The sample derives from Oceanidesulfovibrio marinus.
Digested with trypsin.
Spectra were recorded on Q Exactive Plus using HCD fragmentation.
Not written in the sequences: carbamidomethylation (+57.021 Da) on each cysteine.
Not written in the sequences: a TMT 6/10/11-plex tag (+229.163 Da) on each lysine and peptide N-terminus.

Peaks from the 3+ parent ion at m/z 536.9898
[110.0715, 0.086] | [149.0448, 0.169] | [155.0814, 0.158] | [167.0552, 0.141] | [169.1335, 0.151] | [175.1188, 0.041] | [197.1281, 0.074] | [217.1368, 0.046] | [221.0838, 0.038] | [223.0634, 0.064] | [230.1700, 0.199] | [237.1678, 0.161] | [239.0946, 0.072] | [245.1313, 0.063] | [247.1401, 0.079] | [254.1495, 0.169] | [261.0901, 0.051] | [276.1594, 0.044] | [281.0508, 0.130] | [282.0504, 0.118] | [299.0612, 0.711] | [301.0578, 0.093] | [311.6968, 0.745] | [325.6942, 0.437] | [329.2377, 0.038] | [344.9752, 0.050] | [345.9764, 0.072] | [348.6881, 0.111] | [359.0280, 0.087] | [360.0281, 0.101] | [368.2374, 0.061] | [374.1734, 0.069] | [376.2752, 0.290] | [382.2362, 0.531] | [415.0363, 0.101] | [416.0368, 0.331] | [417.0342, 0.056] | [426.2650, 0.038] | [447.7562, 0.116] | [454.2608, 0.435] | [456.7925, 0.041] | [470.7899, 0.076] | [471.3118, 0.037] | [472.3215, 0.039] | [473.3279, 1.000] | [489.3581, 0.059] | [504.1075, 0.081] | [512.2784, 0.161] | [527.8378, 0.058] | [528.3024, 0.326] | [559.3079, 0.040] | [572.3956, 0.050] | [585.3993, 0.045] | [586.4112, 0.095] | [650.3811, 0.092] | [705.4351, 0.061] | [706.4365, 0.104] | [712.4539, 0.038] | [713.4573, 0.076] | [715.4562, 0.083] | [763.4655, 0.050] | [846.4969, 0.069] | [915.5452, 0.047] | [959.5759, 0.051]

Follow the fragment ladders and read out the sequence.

The neutral mass calculated from the precursor m/z 536.9898 and charge 3+ is 1607.948 Da.

y series, read from the C-terminus, beginning at water plus a proton (19.018):
y1 376.2752: +357.2574 = K(+229.16)
y2 473.3279: +97.0527 = P
y3 586.4112: +113.0833 = L/I
y4 715.4562: +129.0450 = E
y5 846.4969: +131.0407 = M
y6 959.5759: +113.0790 = L/I
Remaining mass between the last y ion and MH+: 649.38 = a gap (residues unknown)

Take a proton (1.007) as the start and read the b series from the N-terminus:
b2 454.2608: +453.2535 = a mass that would fit H + S, after taking off the terminal +229.16
b4 650.3811: +196.1203 = a mass that would fit P + V
b5 763.4655: +113.0844 = L/I

What the steps support is <gap 453.2535><gap 196.1203>LMELPK; they leave the rest open. Each L may be isoleucine.

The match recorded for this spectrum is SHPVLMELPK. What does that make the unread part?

The gap of 453.2535 is [+229.1629]-SH, calculated 453.254.
The gap of 196.1203 is PV, calculated 196.121.
Whole peptide: calculated 1607.947 Da, measured 1607.948.

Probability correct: 99%
Marked peaks: 110.0715 imm H, 169.1335 int(PV-CO), 197.1281 int(PV), 217.1368 int(LM-CO), 230.1700 tag ion, 237.1678 y2 2+, 245.1313 int(LM), 261.0901 int(ME), 276.1594 b3 2+, 325.6942 b4 2+, 374.1734 int(LME), 376.2752 y1, 382.2362 b5 2+, 426.2650 a2, 447.7562 b6 2+, 454.2608 b2, 473.3279 y2, 512.2784 b7 2+, 586.4112 y3, 650.3811 b4, 715.4562 y4, 763.4655 b5, 846.4969 y5, 959.5759 y6